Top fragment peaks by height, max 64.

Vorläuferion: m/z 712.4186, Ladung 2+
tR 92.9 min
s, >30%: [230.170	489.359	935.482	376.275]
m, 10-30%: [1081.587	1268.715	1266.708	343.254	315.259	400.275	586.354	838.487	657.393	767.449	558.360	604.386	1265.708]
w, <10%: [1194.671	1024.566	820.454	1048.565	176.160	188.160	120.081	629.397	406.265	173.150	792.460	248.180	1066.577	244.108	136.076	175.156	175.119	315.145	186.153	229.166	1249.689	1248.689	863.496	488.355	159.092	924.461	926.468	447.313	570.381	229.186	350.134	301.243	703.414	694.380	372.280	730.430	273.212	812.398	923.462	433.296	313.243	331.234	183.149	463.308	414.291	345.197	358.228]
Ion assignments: 376.275: y1 +K[TMT6plex], 489.359: y2 +L, 604.386: y3 +D, 767.449: y4 +Y, 838.487: y5 +A, 1024.566: y6 +W, 1081.587: y7 +G, 343.254: b1 +[TMT6plex]-I, 400.275: b2 +G, 586.354: b3 +W, 657.393: b4 +A, 820.454: b5 +Y, 935.482: b6 +D, 1048.565: b7 +L, 315.259: a1, 372.280: a2, 558.360: a3, 629.397: a4, 792.460: a5, 703.414: p-H2O 2+, 244.108: int(GW), 315.145: int(GWA), 350.134: int(AYD), 136.076: Imm-Y, 159.092: Imm-W, 230.170: tag ion
Proposed peptides:
- [TMT6plex]-IGWAYDLK[TMT6plex] [more likely than not]
- [TMT6plex]-LGWAYDLK[TMT6plex] [less likely]
Leucine and isoleucine cannot be told apart here.
Precursor neutral mass: 1422.823 Da

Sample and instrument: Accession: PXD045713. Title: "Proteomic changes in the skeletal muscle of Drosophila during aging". The material is from Drosophila melanogaster. The sample: run type: fraction series; strain: w1118; material: thorax (skeletal muscle), male; mixed conditions: age 1 week and 8 weeks; fraction: 10. The proteins were cleaved with trypsin. Acquisition details: instrument Orbitrap Fusion, fragmentation HCD.